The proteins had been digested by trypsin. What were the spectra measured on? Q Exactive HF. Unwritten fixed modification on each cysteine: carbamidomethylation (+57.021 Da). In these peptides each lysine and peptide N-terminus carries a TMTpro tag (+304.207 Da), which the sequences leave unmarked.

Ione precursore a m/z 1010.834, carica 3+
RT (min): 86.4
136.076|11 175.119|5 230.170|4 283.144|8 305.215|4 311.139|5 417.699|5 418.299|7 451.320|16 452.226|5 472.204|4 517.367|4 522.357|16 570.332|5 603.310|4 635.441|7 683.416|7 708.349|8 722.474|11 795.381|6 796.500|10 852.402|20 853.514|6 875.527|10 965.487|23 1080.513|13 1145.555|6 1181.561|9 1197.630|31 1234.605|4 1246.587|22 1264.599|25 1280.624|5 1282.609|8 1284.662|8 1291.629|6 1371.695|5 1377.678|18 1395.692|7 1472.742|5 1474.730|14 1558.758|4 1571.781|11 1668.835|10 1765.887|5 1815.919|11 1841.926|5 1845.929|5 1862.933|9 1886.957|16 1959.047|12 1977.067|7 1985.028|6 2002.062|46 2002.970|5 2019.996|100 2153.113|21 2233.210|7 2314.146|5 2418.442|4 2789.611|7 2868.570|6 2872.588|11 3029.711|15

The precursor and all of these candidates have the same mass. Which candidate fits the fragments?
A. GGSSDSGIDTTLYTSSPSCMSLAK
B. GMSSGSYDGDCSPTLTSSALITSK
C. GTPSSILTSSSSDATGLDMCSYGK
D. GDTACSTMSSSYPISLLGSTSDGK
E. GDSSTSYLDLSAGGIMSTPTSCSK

A, i.e. GGSSDSGIDTTLYTSSPSCMSLAK.

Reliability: 99%
Fragment ions:
136.08	immonium Y
305.22	whole tag
451.32	y1
522.36	y2
635.44	y3
708.35	b5
722.47	y4
795.38	b6
852.40	b7
853.51	y5
965.49	b8
1080.51	b9
1181.56	b10
1197.63	y8
1264.60	b11-18
1282.61	b11
1284.66	y9
1371.70	y10
1377.68	b12-18
1395.69	b12
1472.74	y11
1558.76	b13